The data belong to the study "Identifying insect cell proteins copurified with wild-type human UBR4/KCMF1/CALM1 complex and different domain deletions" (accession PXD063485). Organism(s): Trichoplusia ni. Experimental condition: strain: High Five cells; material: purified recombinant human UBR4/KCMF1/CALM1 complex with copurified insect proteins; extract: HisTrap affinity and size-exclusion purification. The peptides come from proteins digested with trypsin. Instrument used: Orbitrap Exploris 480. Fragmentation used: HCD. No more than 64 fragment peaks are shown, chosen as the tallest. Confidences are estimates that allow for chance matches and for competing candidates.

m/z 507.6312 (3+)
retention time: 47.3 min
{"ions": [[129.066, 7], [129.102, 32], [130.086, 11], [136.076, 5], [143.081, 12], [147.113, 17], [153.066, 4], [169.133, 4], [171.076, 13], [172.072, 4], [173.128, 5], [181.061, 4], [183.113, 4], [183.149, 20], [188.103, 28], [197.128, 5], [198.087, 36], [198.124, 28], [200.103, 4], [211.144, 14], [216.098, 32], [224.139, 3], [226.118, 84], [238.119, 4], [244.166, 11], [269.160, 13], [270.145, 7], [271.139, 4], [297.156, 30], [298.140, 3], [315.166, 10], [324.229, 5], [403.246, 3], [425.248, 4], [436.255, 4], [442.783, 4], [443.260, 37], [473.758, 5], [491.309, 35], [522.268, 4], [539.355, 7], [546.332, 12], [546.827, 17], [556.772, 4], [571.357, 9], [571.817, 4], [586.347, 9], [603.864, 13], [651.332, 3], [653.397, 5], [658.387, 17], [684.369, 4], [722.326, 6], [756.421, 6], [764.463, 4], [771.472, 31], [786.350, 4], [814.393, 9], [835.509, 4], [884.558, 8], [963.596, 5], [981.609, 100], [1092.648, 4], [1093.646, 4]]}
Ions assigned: 147.113 y1 +K, 443.260 y5, 571.357 y6 +K, 658.387 y7 +S, 771.472 y8 +L, 884.558 y9 +I, 442.783 y9++, 981.609 y10 +P, 491.309 y10++, 603.864 y12++ +PQ, 653.397 y13++ +V, 216.098 b2 +NT, 315.166 b3 +V, 129.102 y1-H2O, 130.086 y1-NH3, 963.596 y10-H2O, 1092.648 y11-NH3, 546.332 y11-H2O++, 546.827 y11-NH3++, 198.087 b2-H2O, 297.156 b3-H2O, 298.140 b3-NH3, 522.268 b5-H2O, 188.103 a2, 129.066 int. GA, 143.081 int. AA, 169.133 int. VP-CO, 183.149 int. PI-CO, 197.128 int. VP, 198.124 int. PQ-CO, 200.103 int. GAA, 211.144 int. PI, 226.118 int. PQ, 324.229 int. PIL, 436.255 int. PQPI, 539.355 int. PILSK, 1093.646 y11-NH3 isotope
Proposed sequence: NTVPQPILSKPGAAK
Reliability: 99%
Modifications: none | Chemical formula: C68H117N19O20 | Error: -0.3 ppm | Share of listed intensity explained: 82% | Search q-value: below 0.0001 | From protein: E3 ubiquitin-protein ligase (LOC113497797, A0A7E5VYB1) | Residues: 747-761 | Observed mass: 1519.872 Da | Residues whose order the peaks leave open: N1-T2, P4-Q5, P11-A14